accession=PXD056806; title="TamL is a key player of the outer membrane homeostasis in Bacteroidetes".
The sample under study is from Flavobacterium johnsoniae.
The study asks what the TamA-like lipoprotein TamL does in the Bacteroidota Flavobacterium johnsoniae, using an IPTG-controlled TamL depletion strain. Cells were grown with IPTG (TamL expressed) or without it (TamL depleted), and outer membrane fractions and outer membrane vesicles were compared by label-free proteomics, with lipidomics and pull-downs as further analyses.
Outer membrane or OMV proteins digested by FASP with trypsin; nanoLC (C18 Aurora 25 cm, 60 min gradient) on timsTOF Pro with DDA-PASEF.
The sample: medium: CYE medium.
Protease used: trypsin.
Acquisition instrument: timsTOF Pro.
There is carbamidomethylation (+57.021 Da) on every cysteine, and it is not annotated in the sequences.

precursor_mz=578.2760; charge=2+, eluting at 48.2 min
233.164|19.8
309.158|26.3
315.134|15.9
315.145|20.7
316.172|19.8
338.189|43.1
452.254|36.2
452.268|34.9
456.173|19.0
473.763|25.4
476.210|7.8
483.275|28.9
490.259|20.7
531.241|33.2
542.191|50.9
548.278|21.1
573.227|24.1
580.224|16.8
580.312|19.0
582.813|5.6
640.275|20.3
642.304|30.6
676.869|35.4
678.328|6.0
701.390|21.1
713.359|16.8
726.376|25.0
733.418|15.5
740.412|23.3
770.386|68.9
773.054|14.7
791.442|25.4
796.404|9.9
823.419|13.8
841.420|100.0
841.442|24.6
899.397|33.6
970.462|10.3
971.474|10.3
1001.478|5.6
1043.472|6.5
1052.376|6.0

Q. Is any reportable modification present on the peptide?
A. None to report.

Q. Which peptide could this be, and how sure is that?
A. NAEAGFDLYR
Assignment confidence: almost certain

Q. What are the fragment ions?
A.
- 315.134: b3
- 338.189: y2
- 548.278: y4-18
- 573.227: b6-17
- 713.359: y5
- 770.386: y6
- 823.419: y7-18
- 841.420: y7
- 970.462: y8
- 971.474: y8 isotope

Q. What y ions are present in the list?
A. y2, y5, y6, y7 and y8.